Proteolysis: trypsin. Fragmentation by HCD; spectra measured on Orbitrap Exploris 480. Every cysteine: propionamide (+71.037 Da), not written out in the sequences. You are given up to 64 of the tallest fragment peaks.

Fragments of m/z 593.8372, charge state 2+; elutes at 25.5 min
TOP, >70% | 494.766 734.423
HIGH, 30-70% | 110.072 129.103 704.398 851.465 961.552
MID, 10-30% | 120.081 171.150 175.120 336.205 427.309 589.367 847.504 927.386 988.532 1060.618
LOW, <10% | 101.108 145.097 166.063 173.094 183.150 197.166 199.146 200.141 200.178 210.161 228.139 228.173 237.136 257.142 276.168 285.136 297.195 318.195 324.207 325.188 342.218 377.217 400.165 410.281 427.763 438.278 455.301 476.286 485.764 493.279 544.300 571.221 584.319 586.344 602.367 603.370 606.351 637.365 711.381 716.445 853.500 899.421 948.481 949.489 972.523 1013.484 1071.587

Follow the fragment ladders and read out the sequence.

Given a precursor m/z of 593.8372 and a charge of 2+, the neutral mass equals 1185.660 Da.

y series (read from the C-terminus; start 19.018, water plus a proton):
y1 175.120: +156.102 = R
y2 276.168: +101.048 = T
y3 377.217: +101.049 = T
y4 476.286: +99.069 = V
y5 589.367: +113.081 = L/I
y6 704.398: +115.031 = D
y7 851.465: +147.067 = F
y8 988.532: +137.067 = H
Remainder from the last y ion to MH+: 198.14 = a gap consistent with V + V

With a proton (1.007) as the starting point, the b ladder from the N-terminus reads:
b2 199.146: +198.139 = a gap consistent with V + V
b3 336.205: +137.059 = H
b? 711.381: +375.176 = a gap of unknown composition

Together the steps give <198.139>HFDLVTTR, with each open stretch written as its mass. Mass does not tell L from I, so L stands for either.

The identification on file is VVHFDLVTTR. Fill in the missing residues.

VV accounts for the 198.139 gap (calc. 198.137).
Peptide mass: 1185.651 Da (calculated).

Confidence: almost certain, 99%
Assigned peaks: 110.072 (immonium H), 120.081 (immonium F), 171.150 (a2), 175.120 (y1), 199.146 (b2), 237.136 (internal VH), 257.142 (internal HF-CO), 276.168 (y2), 285.136 (internal HF), 318.195 (b3-H2O), 336.205 (b3), 377.217 (y3), 400.165 (internal HFD), 476.286 (y4), 485.764 (y8-H2O++), 494.766 (y8++), 544.300 (y9++), 589.367 (y5), 704.398 (y6), 711.381 (b6), 851.465 (y7), 988.532 (y8)